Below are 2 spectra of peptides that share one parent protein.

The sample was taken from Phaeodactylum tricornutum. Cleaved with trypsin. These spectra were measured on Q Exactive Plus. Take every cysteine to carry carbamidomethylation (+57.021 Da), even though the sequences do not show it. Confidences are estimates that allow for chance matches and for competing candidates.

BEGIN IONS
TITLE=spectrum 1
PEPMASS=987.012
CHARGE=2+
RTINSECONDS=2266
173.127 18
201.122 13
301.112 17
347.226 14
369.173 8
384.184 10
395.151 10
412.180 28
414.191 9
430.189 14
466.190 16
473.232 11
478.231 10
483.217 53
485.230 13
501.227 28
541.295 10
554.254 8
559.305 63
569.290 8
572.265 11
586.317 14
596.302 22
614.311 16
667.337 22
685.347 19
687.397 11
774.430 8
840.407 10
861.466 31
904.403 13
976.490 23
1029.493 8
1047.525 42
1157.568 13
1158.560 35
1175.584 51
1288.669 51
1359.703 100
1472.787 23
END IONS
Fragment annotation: 173.127 (a2+) | 201.122 (b2+) | 301.112 (internal GGDA) | 347.226 (y3+) | 412.180 (b5-H2O+) | 430.189 (b5+) | 473.232 (a6+) | 483.217 (b6-H2O+) | 501.227 (b6+) | 541.295 (y5-H2O+) | 559.305 (y5+) | 586.317 (a7+) | 596.302 (b7-H2O+) | 614.311 (b7+) | 667.337 (b8-H2O+) | 685.347 (b8+) | 687.397 (y6+) | 774.430 (y7+) | 861.466 (y8+) | 976.490 (y9+) | 1047.525 (y10+) | 1157.568 (y11-H2O+) | 1158.560 (y11-NH3+) | 1175.584 (y11+) | 1288.669 (y12+) | 1359.703 (y13+) | 1472.787 (y14+)
Possible identities:
1. SLGGDAIAIQADSSKPDSIK (prob. 99%)

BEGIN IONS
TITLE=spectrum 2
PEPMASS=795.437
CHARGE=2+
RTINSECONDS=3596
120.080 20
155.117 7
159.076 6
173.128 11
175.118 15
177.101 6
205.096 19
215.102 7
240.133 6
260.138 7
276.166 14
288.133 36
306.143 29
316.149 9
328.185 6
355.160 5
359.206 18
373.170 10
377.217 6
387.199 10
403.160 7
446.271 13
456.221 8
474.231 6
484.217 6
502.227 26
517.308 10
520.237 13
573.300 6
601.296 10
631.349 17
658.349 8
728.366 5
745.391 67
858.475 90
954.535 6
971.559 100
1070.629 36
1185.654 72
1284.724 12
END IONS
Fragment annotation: 120.080 (imm(F)) | 159.076 (internal GT) | 175.118 (y1+) | 177.101 (a2+) | 205.096 (b2+) | 215.102 (internal VD) | 276.166 (y2+) | 288.133 (b3-H2O+) | 306.143 (b3+) | 316.149 (internal TVD) | 328.185 (internal DVL) | 373.170 (internal GTVD) | 387.199 (b4-H2O+) | 446.271 (y4+) | 502.227 (b5-H2O+) | 517.308 (y5+) | 520.237 (b5+) | 601.296 (b6-H2O+) | 631.349 (y6+) | 728.366 (y7-NH3+) | 745.391 (y7+) | 858.475 (y8+) | 954.535 (y9-NH3+) | 971.559 (y9+) | 1070.629 (y10+) | 1185.654 (y11+) | 1284.724 (y12+)
Possible identities:
1. FGTVDVLINNAGITR (prob. 99%)

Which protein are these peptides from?
3-oxoacyl-[acyl-carrier-protein] reductase (FABG, B7G1R8).

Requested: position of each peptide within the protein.
SLGGDAIAIQADSSKPDSIK (55-74), FGTVDVLINNAGITR (84-98).

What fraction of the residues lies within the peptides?
14% of the sequence (35 out of 253 residues).